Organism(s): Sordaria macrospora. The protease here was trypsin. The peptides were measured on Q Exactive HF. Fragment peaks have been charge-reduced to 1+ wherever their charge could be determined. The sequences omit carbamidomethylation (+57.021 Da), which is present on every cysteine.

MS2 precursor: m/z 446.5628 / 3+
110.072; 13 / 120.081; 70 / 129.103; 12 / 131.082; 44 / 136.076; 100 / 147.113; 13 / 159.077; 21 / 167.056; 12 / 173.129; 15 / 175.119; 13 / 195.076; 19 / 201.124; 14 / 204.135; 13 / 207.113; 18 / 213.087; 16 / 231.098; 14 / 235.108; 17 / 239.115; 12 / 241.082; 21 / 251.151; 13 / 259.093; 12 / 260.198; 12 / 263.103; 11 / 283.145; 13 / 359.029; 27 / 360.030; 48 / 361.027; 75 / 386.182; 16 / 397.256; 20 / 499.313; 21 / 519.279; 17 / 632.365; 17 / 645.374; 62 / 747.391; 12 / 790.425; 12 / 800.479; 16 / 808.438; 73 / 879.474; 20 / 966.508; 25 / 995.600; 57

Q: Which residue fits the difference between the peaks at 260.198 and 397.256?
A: The gap equals 137.058 and corresponds to histidine (H), which has a residue mass of 137.059.

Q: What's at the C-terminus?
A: Lysine, K.

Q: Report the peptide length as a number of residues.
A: 11 residues long.

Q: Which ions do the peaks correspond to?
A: 136.076 Y immonium, 808.438 y6, 120.081 F immonium, 645.374 y5, 131.082 int. SA-CO, 966.508 y8, 241.082 b2-H2O, 159.077 int. SA, 397.256 y3, 879.474 y7, 207.113 int. AY-CO, 235.108 int. AY, 386.182 int. FTH, 173.129 int. IS-CO, 201.124 int. IS, 231.098 a2, 147.113 y1, 110.072 H immonium, 251.151 int. HL, 129.103 y1-H2O, 239.115 int. TH, 259.093 b2, 790.425 y6-H2O, 260.198 y2

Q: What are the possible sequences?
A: EEISAYFTHLK, very high, 99%

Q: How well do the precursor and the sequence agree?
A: theoretical_mz=446.5627; error=+0.2 ppm.